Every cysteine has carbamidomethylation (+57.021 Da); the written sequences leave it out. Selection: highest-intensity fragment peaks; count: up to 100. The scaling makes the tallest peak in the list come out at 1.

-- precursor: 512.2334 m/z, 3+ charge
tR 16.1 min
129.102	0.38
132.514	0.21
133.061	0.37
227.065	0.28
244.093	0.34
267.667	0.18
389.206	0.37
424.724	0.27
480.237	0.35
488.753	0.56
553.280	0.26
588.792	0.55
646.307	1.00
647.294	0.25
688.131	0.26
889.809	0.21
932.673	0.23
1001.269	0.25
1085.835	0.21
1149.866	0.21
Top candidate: DQDAEQAPEYRGR (confidence 0.99)
Modified residues: none | Elemental formula: C62H95N21O25 | Mass error: -1.6 ppm | Matched intensity: 59% | Backbone bonds with an ion: 6 of 12 | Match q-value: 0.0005 | From protein: Myelin-oligodendrocyte glycoprotein (Mog, Q61885) | Location: 84-96 | Protein's organism: Mus musculus | Residues the ladder does not order: D1-Q2, P8-R13
Fragment matches:
227.065  b2-NH3
244.093  b2
389.206  y6++
424.724  y7++
480.237  y8-NH3++
488.753  y8++
553.280  y9++
588.792  y10++
646.307  y11++

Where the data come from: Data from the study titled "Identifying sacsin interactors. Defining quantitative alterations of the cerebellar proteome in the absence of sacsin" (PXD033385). Organisms in this study: Homo sapiens and Mus musculus. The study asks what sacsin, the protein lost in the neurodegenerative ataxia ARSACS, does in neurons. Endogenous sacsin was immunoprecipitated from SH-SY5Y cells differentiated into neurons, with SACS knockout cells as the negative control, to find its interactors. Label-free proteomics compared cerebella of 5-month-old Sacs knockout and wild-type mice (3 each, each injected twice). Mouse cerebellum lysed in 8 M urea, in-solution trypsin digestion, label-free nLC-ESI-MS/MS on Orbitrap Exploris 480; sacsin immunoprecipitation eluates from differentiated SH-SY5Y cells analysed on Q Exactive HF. Sample details: strain: C57BL/6; material: cerebellum; genotype: wild type; extract: whole tissue lysate (8 M urea); method: Orbitrap Exploris 480. The digesting enzyme was trypsin. The fragments were produced by HCD.